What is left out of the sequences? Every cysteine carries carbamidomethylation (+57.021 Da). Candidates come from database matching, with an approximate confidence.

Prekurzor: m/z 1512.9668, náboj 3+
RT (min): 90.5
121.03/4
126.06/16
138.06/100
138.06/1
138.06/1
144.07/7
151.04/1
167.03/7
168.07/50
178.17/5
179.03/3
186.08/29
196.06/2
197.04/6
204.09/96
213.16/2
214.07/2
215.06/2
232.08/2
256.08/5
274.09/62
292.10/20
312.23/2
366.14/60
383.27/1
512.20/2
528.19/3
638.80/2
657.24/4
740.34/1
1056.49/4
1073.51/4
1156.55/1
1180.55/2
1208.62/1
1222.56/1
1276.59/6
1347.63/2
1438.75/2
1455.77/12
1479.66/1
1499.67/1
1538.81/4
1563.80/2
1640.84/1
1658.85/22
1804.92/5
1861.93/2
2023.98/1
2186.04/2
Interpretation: VLVAPPSEEAN[+3081.0947]TTK
P(correct): 90%
Mods: an N-glycan of composition HexNAc6Hex7Fuc1NeuAc2 on N11
Formula: C181H298N24O108
Calculated mass: 4535.8564 Da
Backbone bonds with an ion: 4 of 13
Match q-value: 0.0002
Fragment ions: 138.06 = oxonium HexNAc fragment; 144.07 = oxonium HexNAc fragment; 168.07 = oxonium HexNAc-2H2O; 186.08 = oxonium HexNAc-H2O; 204.09 = oxonium HexNAc; 213.16 = b2; 274.09 = oxonium NeuAc-H2O; 292.10 = oxonium NeuAc; 312.23 = b3; 366.14 = oxonium HexHexNAc; 383.27 = b4; 512.20 = oxonium HexHexNAcFuc; 528.19 = oxonium Hex2HexNAc; 657.24 = oxonium HexHexNAcNeuAc; 1056.49 = y10-NH3; 1073.51 = y10; 1208.62 = b12; 1455.77 = Y0; 1658.85 = Y1; 1804.92 = Y1+Fuc; 1861.93 = Y2; 2023.98 = Y3; 2186.04 = Y4

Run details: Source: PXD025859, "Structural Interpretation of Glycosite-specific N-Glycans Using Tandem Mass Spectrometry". The sample: organism: Mus musculus; material: brain; treatment: untreated; extract: C18 desalting, MAX then HILIC glycopeptide enrichment. Protein digestion was performed with trypsin. These are HCD spectra acquired on Orbitrap Fusion Lumos.